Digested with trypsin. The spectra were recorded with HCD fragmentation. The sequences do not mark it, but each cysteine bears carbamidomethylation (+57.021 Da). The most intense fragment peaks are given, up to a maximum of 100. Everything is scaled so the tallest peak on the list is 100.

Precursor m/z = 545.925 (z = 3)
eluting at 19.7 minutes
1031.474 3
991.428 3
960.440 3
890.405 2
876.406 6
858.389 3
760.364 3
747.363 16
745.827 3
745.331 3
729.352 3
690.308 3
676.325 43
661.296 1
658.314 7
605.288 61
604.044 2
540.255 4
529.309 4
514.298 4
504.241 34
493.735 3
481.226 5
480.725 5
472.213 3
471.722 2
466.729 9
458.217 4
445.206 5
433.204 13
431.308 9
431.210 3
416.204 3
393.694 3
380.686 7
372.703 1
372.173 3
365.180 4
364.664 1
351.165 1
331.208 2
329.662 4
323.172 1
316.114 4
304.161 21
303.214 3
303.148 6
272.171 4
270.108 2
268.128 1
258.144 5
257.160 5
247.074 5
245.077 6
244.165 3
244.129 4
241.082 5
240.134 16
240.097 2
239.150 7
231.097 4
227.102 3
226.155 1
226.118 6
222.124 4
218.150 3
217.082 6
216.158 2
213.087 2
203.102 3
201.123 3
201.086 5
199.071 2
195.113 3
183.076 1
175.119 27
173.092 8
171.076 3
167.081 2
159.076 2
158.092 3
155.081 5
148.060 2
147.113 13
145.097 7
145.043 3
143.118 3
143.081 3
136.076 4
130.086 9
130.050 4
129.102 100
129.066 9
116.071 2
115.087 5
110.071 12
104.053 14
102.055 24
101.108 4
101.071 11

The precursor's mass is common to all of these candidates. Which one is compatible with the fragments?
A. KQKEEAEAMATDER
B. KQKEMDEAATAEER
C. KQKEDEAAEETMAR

KQKEMDEAATAEER, listed as B. Matches among the b and y ions: 5 for A, 20 for B and 4 for C.

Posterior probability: 0.99
Ion assignments: 101.07 (imm(Q)); 101.11 (a(1)); 102.06 (imm(E)); 104.05 (imm(M)); 115.09 (internal-AA-CO); 143.08 (internal-AA); 145.10 (internal-AT-CO); 155.08 (internal-AT-H2O); 158.09 (y(1)-NH3); 173.09 (internal-AT); 175.12 (y(1)); 183.08 (internal-EA-H2O); 201.09 (internal-EA); 217.08 (internal-DE-CO); 226.12 (internal-AAT-H2O); 239.15 (b(2)-H2O); 240.13 (b(2)-NH3); 244.13 (internal-AAT); 245.08 (internal-DE); 247.07 (internal-MD); 257.16 (b(2)); 258.14 (internal-KE); 303.15 (y(5)^2+); 304.16 (y(2)); 316.11 (internal-DEA); 323.17 (b(5)^2+); 329.66 (y(6)-H2O^2+); 365.18 (y(7)-H2O^2+); 372.17 (b(6)-NH3^2+); 380.69 (b(6)^2+); 433.20 (y(3)); 445.21 (b(7)^2+); 471.72 (b(8)-H2O^2+); 472.21 (b(8)-NH3^2+); 480.73 (b(8)^2+); 481.23 (b(8)^2+ iso1); 504.24 (y(4)); 514.30 (b(4)); 540.26 (precursor-NH3^3+); 605.29 (y(5)); 658.31 (y(6)-H2O); 676.33 (y(6)); 690.31 (y(12)^2+); 729.35 (y(7)-H2O); 745.33 (y(13)-H2O^2+); 745.83 (y(13)-NH3^2+); 747.36 (y(7)); 760.36 (b(6)); 858.39 (y(8)-H2O); 876.41 (y(8)); 960.44 (b(8)); 991.43 (y(9)); 1031.47 (b(9))